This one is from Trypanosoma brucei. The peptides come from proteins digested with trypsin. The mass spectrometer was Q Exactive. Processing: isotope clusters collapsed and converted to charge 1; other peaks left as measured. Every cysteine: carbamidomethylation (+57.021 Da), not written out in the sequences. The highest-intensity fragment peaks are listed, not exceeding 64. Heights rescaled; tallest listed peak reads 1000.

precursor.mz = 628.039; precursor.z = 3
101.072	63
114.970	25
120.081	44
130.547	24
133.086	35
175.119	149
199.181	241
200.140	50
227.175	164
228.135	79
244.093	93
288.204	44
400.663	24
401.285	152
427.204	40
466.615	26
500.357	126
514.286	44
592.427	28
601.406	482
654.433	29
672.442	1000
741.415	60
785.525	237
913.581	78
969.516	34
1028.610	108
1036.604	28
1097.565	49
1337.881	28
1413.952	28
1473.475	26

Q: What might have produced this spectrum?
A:
- LLADTLNIDQIATVLLR 99%

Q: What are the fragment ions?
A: 672.442 is y6 | 601.406 is y5 | 199.181 is a2 | 785.525 is y7 | 227.175 is b2 | 401.285 is y3 | 175.119 is y1 | 500.357 is y4 | 1028.610 is y9 | 244.093 is internal DQ | 228.135 is internal LN | 913.581 is y8 | 101.072 is imm(Q) | 741.415 is b7 | 200.140 is internal LN-CO | 288.204 is y2 | 514.286 is b5 | 969.516 is b9 | 654.433 is y6-H2O

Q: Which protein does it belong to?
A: ribose-phosphate diphosphokinase (Tb05.26K5.180, Q57ZX2), residues 237 to 253.